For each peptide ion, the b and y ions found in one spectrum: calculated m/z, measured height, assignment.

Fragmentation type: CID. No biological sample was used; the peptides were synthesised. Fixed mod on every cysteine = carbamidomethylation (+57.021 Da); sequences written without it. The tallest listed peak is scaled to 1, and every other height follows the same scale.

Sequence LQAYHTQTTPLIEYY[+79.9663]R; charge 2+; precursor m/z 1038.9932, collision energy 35
313.187 [0.03] (b3); 418.149 [0.09] (y2); 472.235 [0.05] (b8^2); 476.250 [0.02] (b4); 522.759 [0.03] (b9^2);
567.765 [0.08] (y8^2); 571.285 [0.02] (b10^2); 581.212 [0.53] (y3); 613.309 [0.39] (b5); 684.370 [0.05] (b12^2);
710.255 [0.27] (y4); 714.357 [0.35] (b6); 732.842 [0.05] (y11^2); 748.891 [0.01] (b13^2); 801.372 [0.44] (y12^2);
823.339 [0.36] (y5); 830.422 [0.02] (b14^2); 842.416 [0.30] (b7); 882.903 [0.37] (y13^2); 918.422 [0.74] (y14^2);
936.423 [0.20] (y6); 943.463 [0.33] (b8); 951.937 [0.06] (b15^2); 982.451 [0.40] (y15^2); 1033.475 [0.29] (y7);
1044.511 [0.08] (b9); 1134.523 [0.64] (y8); 1141.564 [0.02] (b10); 1235.571 [0.69] (y9); 1254.648 [0.25] (b11);
1363.629 [0.02] (y10); 1367.732 [0.75] (b12); 1464.677 [1.00] (y11); 1496.774 [0.39] (b13); 1601.736 [0.38] (y12);
1659.838 [0.10] (b14); 1764.799 [0.02] (y13); 1835.836 [0.02] (y14); 1902.867 [0.09] (b15)

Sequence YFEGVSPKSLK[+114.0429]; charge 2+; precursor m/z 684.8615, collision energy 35
261.156 [0.17] (y1); 311.139 [0.16] (b2); 343.713 [0.01] (y5^2); 374.240 [0.05] (y2); 440.182 [0.11] (b3);
461.272 [0.07] (y3); 497.203 [0.08] (b4); 498.245 [0.02] (b9^2); 529.796 [0.11] (y9^2); 589.367 [0.07] (y4);
596.271 [0.21] (b5); 603.330 [0.04] (y10^2); 773.452 [1.00] (y6); 780.356 [0.02] (b7); 872.520 [0.09] (y7);
908.451 [0.03] (b8); 929.541 [0.34] (y8); 995.483 [0.03] (b9); 1058.584 [0.24] (y9); 1108.567 [0.22] (b10)

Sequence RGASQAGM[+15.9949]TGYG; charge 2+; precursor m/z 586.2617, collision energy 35
239.103 [0.10] (y2); 285.167 [0.01] (b3); 296.124 [0.03] (y3); 372.199 [0.02] (b4); 397.172 [0.09] (y4);
438.703 [0.02] (b9^2); 467.214 [0.17] (b10^2); 500.258 [0.07] (b5); 544.207 [0.02] (y5); 548.746 [1.00] (b11^2);
571.295 [0.11] (b6); 601.229 [0.05] (y6); 628.316 [0.04] (b7); 672.266 [0.05] (y7); 775.352 [0.19] (b8);
800.324 [0.02] (y8); 876.399 [0.15] (b9); 887.356 [0.02] (y9); 933.421 [0.33] (b10)

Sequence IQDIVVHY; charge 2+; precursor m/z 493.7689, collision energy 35
182.081 [0.05] (y1); 242.150 [0.37] (b2); 319.140 [0.11] (y2); 357.177 [0.13] (b3); 403.232 [0.19] (b7^2);
418.208 [0.09] (y3); 437.227 [0.12] (y7^2); 470.261 [0.09] (b4); 517.277 [0.18] (y4); 569.329 [0.03] (b5);
630.361 [0.12] (y5); 668.398 [0.03] (b6); 745.388 [1.00] (y6); 805.457 [0.04] (b7); 873.446 [0.06] (y7)

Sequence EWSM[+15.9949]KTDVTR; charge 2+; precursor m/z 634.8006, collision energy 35
276.167 [0.16] (y2); 316.129 [0.05] (b2); 375.235 [0.79] (y3); 433.724 [0.05] (y7^2); 477.240 [0.79] (y8^2);
490.262 [0.26] (y4); 570.279 [1.00] (y9^2); 591.310 [0.74] (y5); 719.405 [0.42] (y6); 866.440 [0.16] (y7);
894.366 [0.37] (b7); 953.472 [0.47] (y8); 1094.482 [0.11] (b9)

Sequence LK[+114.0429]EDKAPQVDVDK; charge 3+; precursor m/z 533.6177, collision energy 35
243.140 [0.05] (b3^2); 262.140 [0.07] (y2); 352.185 [0.07] (y6^2); 356.229 [0.16] (b2); 361.208 [0.32] (y3);
364.701 [0.01] (b5^2); 400.711 [1.00] (y7^2); 436.230 [0.22] (y8^2); 448.745 [0.08] (b7^2); 476.235 [0.17] (y4);
485.272 [0.14] (b3); 500.277 [0.21] (y9^2); 512.775 [0.29] (b8^2); 557.791 [0.12] (y10^2); 562.309 [0.19] (b9^2);
575.304 [0.25] (y5); 600.299 [0.07] (b4); 619.822 [0.32] (b10^2); 622.312 [0.57] (y11^2); 669.357 [0.17] (b11^2);
703.362 [0.16] (y6); 726.870 [0.33] (b12^2); 728.394 [0.21] (b5); 743.381 [0.46] (y12^2); 799.431 [0.41] (b6);
800.415 [0.60] (y7); 871.452 [0.06] (y8); 1024.542 [0.02] (b8)